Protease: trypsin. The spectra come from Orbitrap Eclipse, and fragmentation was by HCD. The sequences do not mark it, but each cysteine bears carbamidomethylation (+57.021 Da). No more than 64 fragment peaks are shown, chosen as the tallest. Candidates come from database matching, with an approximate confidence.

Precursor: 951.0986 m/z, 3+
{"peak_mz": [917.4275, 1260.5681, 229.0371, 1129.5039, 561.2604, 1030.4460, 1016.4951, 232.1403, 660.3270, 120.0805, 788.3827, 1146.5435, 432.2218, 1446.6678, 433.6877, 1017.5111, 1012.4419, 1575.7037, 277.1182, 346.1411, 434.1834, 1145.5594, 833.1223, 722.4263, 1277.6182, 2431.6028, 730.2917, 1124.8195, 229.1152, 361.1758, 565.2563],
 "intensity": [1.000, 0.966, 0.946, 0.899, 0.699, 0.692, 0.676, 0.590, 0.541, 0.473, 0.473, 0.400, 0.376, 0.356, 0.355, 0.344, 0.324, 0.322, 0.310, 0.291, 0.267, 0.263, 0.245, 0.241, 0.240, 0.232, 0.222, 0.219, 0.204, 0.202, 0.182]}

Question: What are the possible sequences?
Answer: {"LHSDSSSSTQVFESVDEVEQVEAEGR": "99%"}

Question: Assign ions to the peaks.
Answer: 232.1403: y2+; 361.1758: y3+; 432.2218: y4+; 561.2604: y5+; 660.3270: y6+; 788.3827: y7+; 917.4275: y8+; 1016.4951: y9+; 1145.5594: y10+; 1260.5681: y11+; 1446.6678: y13+; 1575.7037: y14+; 1030.4460: b10+; 1129.5039: b11+; 565.2563: b11++; 1012.4419: b10-H2O+; 229.1152: int. EV; 277.1182: int. FE; 120.0805: imm(F)